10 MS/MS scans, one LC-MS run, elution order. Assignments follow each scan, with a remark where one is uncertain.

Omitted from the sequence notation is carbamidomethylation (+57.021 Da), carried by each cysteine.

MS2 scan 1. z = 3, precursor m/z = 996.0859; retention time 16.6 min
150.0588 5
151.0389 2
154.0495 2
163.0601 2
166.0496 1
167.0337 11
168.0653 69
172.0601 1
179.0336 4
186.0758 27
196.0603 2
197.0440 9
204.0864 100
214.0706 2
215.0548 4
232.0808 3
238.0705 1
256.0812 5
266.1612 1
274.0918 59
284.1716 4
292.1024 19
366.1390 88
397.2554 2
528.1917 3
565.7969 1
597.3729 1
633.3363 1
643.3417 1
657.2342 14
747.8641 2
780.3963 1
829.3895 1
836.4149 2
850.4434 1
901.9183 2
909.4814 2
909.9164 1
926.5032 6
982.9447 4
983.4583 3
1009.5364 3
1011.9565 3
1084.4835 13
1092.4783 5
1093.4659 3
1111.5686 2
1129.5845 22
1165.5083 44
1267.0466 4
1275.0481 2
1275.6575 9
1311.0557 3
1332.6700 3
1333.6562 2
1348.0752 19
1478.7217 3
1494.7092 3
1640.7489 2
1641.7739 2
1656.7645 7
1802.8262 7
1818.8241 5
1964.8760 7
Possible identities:
1. N[Glycan:HexNAc4Hex5Fuc1NeuAc1]QSSLLHK, probability 90%
Elemental formula: C118H196N18O70
Theoretical neutral mass: 2985.2331 Da
Matched intensity: 68%
Residues the ladder does not order: N1-S3, S4-L5
Interpreted peaks: 168.0653 oxonium HexNAc-2H2O, 186.0758 oxonium HexNAc-H2O, 204.0864 oxonium HexNAc, 266.1612 y2-H2O, 274.0918 oxonium NeuAc-H2O, 284.1716 y2, 292.1024 oxonium NeuAc, 366.1390 oxonium HexHexNAc, 397.2554 y3, 528.1917 oxonium Hex2HexNAc, 597.3729 y5, 643.3417 b6, 657.2342 oxonium HexHexNAcNeuAc, 747.8641 Y3²⁺, 780.3963 b7, 909.9164 Y5²⁺, 926.5032 Y0, 1129.5845 Y1, 1332.6700 Y2, 1478.7217 Y2+Fuc, 1494.7092 Y3, 1656.7645 Y4, 1818.8241 Y5

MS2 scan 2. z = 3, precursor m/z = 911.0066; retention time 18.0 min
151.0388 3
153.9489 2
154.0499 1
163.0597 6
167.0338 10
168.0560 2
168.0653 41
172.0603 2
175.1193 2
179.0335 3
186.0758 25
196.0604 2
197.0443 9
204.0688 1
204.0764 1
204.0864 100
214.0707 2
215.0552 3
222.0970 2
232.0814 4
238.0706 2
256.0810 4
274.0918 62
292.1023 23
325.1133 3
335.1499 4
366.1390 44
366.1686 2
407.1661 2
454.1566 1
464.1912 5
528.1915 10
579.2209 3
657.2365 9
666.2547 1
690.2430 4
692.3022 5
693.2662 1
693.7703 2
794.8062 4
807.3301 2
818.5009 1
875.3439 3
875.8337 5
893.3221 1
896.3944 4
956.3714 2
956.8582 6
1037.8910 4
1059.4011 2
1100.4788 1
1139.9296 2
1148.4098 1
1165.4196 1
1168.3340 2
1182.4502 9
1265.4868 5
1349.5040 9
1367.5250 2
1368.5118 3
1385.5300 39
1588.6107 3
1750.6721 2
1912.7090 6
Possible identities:
1. N[Glycan:HexNAc3Hex4NeuAc1]CTDIDECR, probability 90%
Elemental formula: C102H167N19O63S2
Theoretical neutral mass: 2729.9890 Da
Matched intensity: 78%
Residues the ladder does not order: N1-T3
Interpreted peaks: 168.0653 oxonium HexNAc-2H2O, 175.1193 y1, 186.0758 oxonium HexNAc-H2O, 204.0864 oxonium HexNAc, 274.0918 oxonium NeuAc-H2O, 292.1023 oxonium NeuAc, 335.1499 y2, 366.1390 oxonium HexHexNAc, 464.1912 y3, 528.1915 oxonium Hex2HexNAc, 579.2209 y4, 657.2365 oxonium HexHexNAcNeuAc, 692.3022 y5, 693.2662 Y1²⁺, 794.8062 Y2²⁺, 807.3301 y6, 875.8337 Y3²⁺, 956.8582 Y4²⁺, 1037.8910 Y5²⁺, 1182.4502 Y0, 1385.5300 Y1, 1588.6107 Y2, 1750.6721 Y3, 1912.7090 Y4

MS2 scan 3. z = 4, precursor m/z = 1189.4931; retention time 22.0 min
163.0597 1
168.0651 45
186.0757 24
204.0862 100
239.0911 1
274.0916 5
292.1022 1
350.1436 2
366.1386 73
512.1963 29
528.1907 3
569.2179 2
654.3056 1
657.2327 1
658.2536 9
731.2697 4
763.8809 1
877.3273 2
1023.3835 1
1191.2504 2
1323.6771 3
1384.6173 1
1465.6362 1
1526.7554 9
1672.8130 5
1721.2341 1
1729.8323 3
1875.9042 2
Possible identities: no confident match

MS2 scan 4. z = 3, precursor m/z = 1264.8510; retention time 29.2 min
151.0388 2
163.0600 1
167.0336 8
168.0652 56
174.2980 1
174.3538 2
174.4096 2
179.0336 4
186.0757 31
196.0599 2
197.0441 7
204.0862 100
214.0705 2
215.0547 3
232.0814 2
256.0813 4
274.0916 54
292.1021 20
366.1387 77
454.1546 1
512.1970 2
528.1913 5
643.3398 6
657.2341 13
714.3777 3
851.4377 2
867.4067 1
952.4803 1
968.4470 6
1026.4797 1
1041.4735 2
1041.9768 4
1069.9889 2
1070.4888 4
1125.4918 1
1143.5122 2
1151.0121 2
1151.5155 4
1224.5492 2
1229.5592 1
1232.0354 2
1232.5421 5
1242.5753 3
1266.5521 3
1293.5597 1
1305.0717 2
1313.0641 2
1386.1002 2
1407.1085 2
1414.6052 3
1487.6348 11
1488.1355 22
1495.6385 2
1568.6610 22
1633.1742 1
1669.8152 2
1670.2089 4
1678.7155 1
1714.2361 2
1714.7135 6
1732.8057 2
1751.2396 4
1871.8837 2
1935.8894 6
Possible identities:
1. SFM[Oxidation]VN[Glycan:HexNAc4Hex5Fuc1NeuAc1]WTHAPGNVEK, probability 90%
Elemental formula: C156H242N26O80S
Theoretical neutral mass: 3791.5388 Da
Matched intensity: 74%
Residues the ladder does not order: S1-W6, P10-K15
Interpreted peaks: 168.0652 oxonium HexNAc-2H2O, 186.0757 oxonium HexNAc-H2O, 204.0862 oxonium HexNAc, 274.0916 oxonium NeuAc-H2O, 292.1021 oxonium NeuAc, 366.1387 oxonium HexHexNAc, 512.1970 oxonium HexHexNAcFuc, 528.1913 oxonium Hex2HexNAc, 643.3398 y6, 657.2341 oxonium HexHexNAcNeuAc, 714.3777 y7, 851.4377 y8, 952.4803 y9, 968.4470 Y1²⁺, 1026.4797 b9-CH4SO, 1041.4735 Y1+Fuc²⁺, 1041.9768 Y1+Fuc²⁺+i, 1069.9889 Y2²⁺, 1070.4888 Y2²⁺+i, 1151.0121 Y3²⁺, 1151.5155 Y3²⁺+i, 1232.0354 Y4²⁺, 1232.5421 Y4²⁺+i, 1313.0641 Y5²⁺, 1732.8057 Y0, 1935.8894 Y1

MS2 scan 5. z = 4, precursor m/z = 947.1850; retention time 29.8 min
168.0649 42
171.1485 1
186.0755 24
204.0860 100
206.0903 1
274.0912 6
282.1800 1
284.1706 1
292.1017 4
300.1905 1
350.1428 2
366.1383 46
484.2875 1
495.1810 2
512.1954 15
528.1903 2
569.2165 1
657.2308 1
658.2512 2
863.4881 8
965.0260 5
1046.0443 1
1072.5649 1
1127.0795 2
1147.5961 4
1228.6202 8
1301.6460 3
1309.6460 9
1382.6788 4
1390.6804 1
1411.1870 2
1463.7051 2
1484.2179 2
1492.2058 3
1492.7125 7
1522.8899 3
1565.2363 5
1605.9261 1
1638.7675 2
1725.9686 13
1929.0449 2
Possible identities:
1. VVTVAALGTN[Glycan:HexNAc5Hex5Fuc1NeuAc1]ISIHK, probability 90%
Elemental formula: C155H261N25O82
Theoretical neutral mass: 3784.7022 Da
Matched intensity: 82%
Residues the ladder does not order: V1-T3, V4-I11, S12-I13, H14-K15
Interpreted peaks: 168.0649 oxonium HexNAc-2H2O, 171.1485 a2, 186.0755 oxonium HexNAc-H2O, 204.0860 oxonium HexNAc, 274.0912 oxonium NeuAc-H2O, 282.1800 b3-H2O, 284.1706 y2, 292.1017 oxonium NeuAc, 300.1905 b3, 366.1383 oxonium HexHexNAc, 484.2875 y4, 512.1954 oxonium HexHexNAcFuc, 528.1903 oxonium Hex2HexNAc, 657.2308 oxonium HexHexNAcNeuAc, 863.4881 Y1²⁺, 965.0260 Y2²⁺, 1046.0443 Y3²⁺, 1127.0795 Y4²⁺, 1522.8899 Y0, 1725.9686 Y1, 1929.0449 Y2

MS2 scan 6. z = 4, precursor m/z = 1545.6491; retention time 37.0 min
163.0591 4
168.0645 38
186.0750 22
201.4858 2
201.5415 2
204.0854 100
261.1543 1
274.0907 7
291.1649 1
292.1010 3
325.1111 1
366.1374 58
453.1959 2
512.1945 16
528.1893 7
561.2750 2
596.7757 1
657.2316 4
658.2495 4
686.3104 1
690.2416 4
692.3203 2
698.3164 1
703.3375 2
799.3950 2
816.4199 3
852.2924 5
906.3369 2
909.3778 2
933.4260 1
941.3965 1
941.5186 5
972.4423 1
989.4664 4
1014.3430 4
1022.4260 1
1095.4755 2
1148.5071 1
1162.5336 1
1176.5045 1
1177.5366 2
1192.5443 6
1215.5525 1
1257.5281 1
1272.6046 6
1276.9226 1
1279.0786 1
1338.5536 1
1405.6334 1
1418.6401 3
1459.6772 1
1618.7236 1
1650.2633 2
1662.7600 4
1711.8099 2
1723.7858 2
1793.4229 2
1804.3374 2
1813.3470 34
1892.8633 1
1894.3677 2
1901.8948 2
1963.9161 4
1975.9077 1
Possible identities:
1. FLDNGGVLPTEEPPEEPAAPFPEPPAN[Glycan:HexNAc6Hex5Fuc1NeuAc2]STMGSK, probability 90%
Elemental formula: C258H400N44O127S
Theoretical neutral mass: 6178.5915 Da
Matched intensity: 79%
Residues the ladder does not order: F1-V7, P9-E12, P13-A18, P20-F21, P22-E23, P24-M30, G31-K33
Interpreted peaks: 168.0645 oxonium HexNAc-2H2O, 186.0750 oxonium HexNAc-H2O, 204.0854 oxonium HexNAc, 274.0907 oxonium NeuAc-H2O, 291.1649 y3, 292.1010 oxonium NeuAc, 366.1374 oxonium HexHexNAc, 453.1959 internal-EEPP, 512.1945 oxonium HexHexNAcFuc, 528.1893 oxonium Hex2HexNAc, 657.2316 oxonium HexHexNAcNeuAc, 686.3104 b7-NH3, 703.3375 b7, 799.3950 b8-NH3, 816.4199 b8, 972.4423 y10-NH3, 989.4664 y10, 1215.5525 y12, 1272.6046 b12, 1276.9226 Y2³⁺, 1459.6772 y14, 1711.8099 Y0²⁺, 1813.3470 Y1²⁺, 1892.8633 b18, 1963.9161 b19

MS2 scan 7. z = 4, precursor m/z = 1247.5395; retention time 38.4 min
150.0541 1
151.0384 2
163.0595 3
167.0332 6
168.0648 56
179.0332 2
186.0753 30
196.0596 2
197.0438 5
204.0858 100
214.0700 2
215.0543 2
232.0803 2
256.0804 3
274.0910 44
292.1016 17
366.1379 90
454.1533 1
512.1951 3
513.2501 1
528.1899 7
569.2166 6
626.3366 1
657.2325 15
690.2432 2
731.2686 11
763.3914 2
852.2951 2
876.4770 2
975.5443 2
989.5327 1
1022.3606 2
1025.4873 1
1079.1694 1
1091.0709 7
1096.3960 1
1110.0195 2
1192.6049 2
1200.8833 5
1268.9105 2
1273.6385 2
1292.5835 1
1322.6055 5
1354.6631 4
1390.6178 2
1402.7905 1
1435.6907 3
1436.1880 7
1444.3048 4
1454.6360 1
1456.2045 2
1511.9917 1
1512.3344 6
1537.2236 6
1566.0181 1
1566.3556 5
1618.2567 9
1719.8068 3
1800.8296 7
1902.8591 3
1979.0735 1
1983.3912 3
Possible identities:
1. NSFN[Glycan:HexNAc5Hex6Fuc1NeuAc3]ISNLLVLHLSHNR with an M+2 precursor, probability 90%
Elemental formula: C202H326N36O108
Theoretical neutral mass: 4984.1124 Da
Matched intensity: 76%
Residues the ladder does not order: N1-I5, S6-L9, S14-R17
Interpreted peaks: 168.0648 oxonium HexNAc-2H2O, 186.0753 oxonium HexNAc-H2O, 204.0858 oxonium HexNAc, 274.0910 oxonium NeuAc-H2O, 292.1016 oxonium NeuAc, 366.1379 oxonium HexHexNAc, 512.1951 oxonium HexHexNAcFuc, 513.2501 y4, 528.1899 oxonium Hex2HexNAc, 626.3366 y5, 657.2325 oxonium HexHexNAcNeuAc, 763.3914 y6, 876.4770 y7, 975.5443 y8, 989.5327 Y0²⁺, 1091.0709 Y1²⁺, 1192.6049 Y2²⁺, 1273.6385 Y3²⁺, 1354.6631 Y4²⁺, 1402.7905 y12, 1435.6907 Y5²⁺, 1436.1880 Y5²⁺+i

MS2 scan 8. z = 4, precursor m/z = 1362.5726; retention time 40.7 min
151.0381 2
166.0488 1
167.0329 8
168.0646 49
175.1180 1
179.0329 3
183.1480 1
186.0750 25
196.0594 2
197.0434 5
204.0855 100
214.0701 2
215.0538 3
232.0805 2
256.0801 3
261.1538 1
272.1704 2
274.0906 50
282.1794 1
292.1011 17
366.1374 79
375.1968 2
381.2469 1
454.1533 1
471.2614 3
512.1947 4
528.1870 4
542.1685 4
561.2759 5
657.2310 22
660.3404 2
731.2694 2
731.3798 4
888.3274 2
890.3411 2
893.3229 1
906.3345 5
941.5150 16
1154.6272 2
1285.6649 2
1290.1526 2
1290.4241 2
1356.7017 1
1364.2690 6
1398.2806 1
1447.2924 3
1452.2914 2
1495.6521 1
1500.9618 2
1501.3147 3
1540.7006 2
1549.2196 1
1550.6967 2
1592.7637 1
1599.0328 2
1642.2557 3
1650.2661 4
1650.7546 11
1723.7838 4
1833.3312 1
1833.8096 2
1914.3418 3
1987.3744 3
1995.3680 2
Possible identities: no reliable match

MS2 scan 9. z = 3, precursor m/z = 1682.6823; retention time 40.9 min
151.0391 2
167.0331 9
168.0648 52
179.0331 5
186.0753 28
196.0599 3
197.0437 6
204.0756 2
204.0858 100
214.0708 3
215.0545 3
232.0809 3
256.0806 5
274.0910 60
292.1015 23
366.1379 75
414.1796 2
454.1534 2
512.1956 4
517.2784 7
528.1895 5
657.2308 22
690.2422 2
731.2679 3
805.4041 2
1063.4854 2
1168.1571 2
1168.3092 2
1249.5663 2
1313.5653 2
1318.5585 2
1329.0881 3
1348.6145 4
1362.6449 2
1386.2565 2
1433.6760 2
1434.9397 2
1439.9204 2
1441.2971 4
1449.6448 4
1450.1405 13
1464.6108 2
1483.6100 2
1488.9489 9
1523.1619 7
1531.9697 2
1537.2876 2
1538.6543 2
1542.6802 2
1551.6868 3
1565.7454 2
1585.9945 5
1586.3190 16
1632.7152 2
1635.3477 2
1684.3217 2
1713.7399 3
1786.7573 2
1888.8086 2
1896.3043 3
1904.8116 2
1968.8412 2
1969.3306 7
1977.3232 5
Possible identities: none found

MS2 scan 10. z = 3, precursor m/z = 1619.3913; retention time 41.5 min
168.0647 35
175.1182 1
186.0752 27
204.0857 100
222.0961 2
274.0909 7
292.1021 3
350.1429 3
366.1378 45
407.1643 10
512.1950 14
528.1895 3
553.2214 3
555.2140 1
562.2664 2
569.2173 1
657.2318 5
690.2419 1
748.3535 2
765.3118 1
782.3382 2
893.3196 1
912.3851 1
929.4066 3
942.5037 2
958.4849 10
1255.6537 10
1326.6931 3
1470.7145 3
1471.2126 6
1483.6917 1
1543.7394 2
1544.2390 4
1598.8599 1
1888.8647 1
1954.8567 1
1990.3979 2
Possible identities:
1. NPNNDQVFPNGTLAPSIPIWGGSWR, glycosylated (about 2118 Da of glycan, composition uncertain), taking the precursor as the M+1 isotope peak, probability 90%
Interpreted peaks: 168.0647 oxonium HexNAc-2H2O, 175.1182 y1, 186.0752 oxonium HexNAc-H2O, 204.0857 oxonium HexNAc, 366.1378 oxonium HexHexNAc, 512.1950 oxonium HexHexNAcFuc, 528.1895 oxonium Hex2HexNAc, 555.2140 b5, 562.2664 y5, 748.3535 y6, 765.3118 b7-NH3, 782.3382 b7, 912.3851 b8-NH3, 929.4066 b8, 958.4849 y8, 1255.6537 y11, 1326.6931 y12, 1470.7145 Y1²⁺, 1471.2126 Y1²⁺+i, 1543.7394 Y1+Fuc²⁺, 1544.2390 Y1+Fuc²⁺+i

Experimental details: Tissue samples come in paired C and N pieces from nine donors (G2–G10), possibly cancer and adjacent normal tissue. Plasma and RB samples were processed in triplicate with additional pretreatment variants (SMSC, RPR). The protein sample was treated with trypsin for digestion. For these spectra the fragmentation method was HCD.